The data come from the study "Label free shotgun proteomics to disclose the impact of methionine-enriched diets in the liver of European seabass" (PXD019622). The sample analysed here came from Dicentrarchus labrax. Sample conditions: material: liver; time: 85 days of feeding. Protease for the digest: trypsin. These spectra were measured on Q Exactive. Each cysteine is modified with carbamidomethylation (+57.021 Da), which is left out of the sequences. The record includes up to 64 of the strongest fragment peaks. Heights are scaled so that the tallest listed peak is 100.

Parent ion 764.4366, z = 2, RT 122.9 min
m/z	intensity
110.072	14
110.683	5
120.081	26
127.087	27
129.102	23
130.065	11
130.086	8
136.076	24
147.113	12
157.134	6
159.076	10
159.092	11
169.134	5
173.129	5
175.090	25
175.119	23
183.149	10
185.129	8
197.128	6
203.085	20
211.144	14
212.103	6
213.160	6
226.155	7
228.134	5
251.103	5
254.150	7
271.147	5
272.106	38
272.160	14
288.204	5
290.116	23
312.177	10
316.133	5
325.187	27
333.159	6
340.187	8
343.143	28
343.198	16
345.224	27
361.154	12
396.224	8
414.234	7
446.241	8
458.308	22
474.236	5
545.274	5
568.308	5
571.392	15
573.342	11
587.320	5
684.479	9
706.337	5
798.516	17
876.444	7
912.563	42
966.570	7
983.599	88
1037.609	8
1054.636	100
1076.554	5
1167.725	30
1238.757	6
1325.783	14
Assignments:
175.119  y1 +R
288.204  y2 +L
345.224  y3 +G
458.308  y4 +L
571.392  y5 +L
684.479  y6 +L
798.516  y7 +N
912.563  y8 +N
983.599  y9 +A
1054.636  y10 +A
1167.725  y11 +L
1238.757  y12 +A
1325.783  y13 +S
203.085  b2 +AM
290.116  b3 +S
361.154  b4 +A
474.236  b5 +L
545.274  b6 +A
966.570  y9-NH3
1037.609  y10-NH3
272.106  b3-H2O
343.143  b4-H2O
175.090  a2
333.159  a4
446.241  a5
157.134  int. AL-CO
159.076  int. SA
185.129  int. AL
228.134  int. NL
254.150  int. SAL-H2O
272.160  int. SAL
343.198  int. SALA
Ranking:
- AMSALAANNLLLGLR (0.99)
Modifications: none | Chemical formula: C66H118N20O19S | Monoisotopic mass: 1526.8603 Da | Precursor mass error: -1.1 ppm | Explained intensity: 66% | Bonds covered: 13 of 14 | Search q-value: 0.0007 | From protein: Glyoxylate reductase/hydroxypyruvate reductase (grhprb, A0A8C4IWT2) | Location: 335-349 | Stretches of unproven order: A1-M2